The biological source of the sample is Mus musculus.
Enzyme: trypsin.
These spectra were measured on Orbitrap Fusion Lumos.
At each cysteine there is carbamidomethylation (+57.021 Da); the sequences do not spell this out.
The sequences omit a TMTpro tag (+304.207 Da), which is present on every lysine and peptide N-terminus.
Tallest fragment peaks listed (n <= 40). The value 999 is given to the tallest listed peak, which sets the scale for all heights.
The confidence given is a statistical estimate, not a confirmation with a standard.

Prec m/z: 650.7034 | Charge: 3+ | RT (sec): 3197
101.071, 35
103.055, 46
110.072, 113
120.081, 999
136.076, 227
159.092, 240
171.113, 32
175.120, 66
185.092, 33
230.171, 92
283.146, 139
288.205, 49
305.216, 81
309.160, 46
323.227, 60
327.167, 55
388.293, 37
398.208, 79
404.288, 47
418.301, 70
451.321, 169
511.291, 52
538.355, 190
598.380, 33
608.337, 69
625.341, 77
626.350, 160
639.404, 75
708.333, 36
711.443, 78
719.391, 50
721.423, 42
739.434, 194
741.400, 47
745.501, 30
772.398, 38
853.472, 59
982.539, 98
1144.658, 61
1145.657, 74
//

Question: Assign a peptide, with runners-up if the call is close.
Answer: FSSLWGLDTTSK
Confidence: 99%
Could also be: n/a

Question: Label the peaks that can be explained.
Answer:
120.081	imm(F)
159.092	imm(W)
171.113	int. GL
305.216	whole tag
451.321	y1
538.355	y2
608.337	b3-H2O
626.350	b3
639.404	y3
711.443	a4
721.423	b4-H2O
739.434	b4
741.400	y11-NH3 2+
982.539	b6

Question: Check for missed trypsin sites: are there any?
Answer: No site was missed.

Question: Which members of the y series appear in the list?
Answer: y1, y2 and y3.

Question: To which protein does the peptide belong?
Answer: Rho guanine nucleotide exchange factor TIAM1 (Tiam1, Q60610), residues 693 to 704.

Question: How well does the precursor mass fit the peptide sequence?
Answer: The computed m/z is 650.6991; the error is therefore +6.6 ppm.